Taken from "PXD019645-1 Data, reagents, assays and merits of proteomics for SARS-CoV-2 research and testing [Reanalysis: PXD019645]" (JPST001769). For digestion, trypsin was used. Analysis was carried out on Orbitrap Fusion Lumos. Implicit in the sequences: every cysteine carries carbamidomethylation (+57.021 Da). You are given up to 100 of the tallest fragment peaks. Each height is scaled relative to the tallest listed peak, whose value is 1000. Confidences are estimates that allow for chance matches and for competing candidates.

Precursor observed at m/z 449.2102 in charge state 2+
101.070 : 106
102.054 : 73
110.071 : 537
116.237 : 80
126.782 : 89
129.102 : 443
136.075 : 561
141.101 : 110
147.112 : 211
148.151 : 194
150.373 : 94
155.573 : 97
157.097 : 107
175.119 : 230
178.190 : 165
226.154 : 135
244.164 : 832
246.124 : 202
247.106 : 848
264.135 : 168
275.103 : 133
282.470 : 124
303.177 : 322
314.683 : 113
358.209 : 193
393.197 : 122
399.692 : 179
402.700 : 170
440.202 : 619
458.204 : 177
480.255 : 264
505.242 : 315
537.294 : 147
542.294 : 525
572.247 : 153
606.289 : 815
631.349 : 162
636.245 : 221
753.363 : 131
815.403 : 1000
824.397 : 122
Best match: QYTM[+15.9949]NPK, 99%
Error: -0.4 ppm
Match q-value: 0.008
Order not shown by the fragments: Q1-Y2
Labelled peaks: 147.112 [y1+] | 244.164 [y2+] | 358.209 [y3+] | 505.242 [y4+] | 606.289 [y5+] | 129.102 [y1-H2O+] | 226.154 [y2-H2O+] | 542.294 [y5-CH4SO+] | 275.103 [b2-NH3+] | 636.245 [b5-H2O+] | 101.070 [a1+] | 264.135 [a2+] | 440.202 [p-H2O++] | 136.075 [imm. Y]